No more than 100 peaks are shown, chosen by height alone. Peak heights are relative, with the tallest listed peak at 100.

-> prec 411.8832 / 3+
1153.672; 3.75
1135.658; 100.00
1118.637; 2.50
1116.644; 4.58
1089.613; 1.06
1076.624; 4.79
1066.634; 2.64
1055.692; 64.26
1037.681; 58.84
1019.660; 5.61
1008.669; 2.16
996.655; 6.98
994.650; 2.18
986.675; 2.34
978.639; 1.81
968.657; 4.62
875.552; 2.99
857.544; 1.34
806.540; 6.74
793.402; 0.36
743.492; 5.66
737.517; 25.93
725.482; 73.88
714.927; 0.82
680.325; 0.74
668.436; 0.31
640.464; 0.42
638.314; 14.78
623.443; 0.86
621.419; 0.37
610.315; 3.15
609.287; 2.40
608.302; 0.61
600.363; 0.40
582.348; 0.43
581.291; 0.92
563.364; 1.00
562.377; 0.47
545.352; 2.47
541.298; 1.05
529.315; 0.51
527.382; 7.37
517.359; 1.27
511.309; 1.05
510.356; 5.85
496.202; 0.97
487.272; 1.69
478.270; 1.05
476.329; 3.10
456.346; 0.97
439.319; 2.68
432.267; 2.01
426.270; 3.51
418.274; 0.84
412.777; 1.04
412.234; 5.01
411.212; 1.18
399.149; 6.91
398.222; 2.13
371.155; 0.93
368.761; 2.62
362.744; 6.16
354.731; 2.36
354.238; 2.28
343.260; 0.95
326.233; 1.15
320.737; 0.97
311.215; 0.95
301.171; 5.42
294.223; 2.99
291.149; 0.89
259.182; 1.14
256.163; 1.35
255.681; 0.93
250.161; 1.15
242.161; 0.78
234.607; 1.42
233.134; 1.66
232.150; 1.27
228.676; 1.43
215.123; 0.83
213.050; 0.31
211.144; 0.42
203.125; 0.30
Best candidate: S(ph)R(+6)S(ph)PLAIR(+6)R(+6), probability 90%
PTMs: phosphorylation on S1, a heavy SILAC label on R2, phosphorylation on S3, a heavy SILAC label on R8 and a heavy SILAC label on R9
Elemental formula: C26[13C]18H84N18O18P2
Precursor error: -1.0 ppm
Explained intensity: 15%
Species: Homo sapiens
Precursor neutral mass: 1232.628 Da
Fragment ions:
343.260	y2
456.346	y3
228.676	y3²⁺
527.382	y4
640.464	y5
320.737	y5²⁺
737.517	y6
1066.634	y8
326.233	y2-NH3
439.319	y3-NH3
510.356	y4-NH3
255.681	y4-NH3²⁺
623.443	y5-NH3
806.540	y7-H3PO4
968.657	y8-H3PO4
232.150	b2-H3PO4
399.149	b3-H3PO4
496.202	b4-H3PO4
609.287	b5-H3PO4
680.325	b6-H3PO4
793.402	b7-H3PO4
478.270	b8-H3PO4²⁺

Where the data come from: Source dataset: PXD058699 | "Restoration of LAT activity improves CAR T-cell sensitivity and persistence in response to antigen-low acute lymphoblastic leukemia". The sample was obtained from Homo sapiens. The sample was digested using trypsin. MS/MS acquired on Q Exactive HF-X. Fragment peaks have been charge-reduced to 1+ wherever their charge could be determined.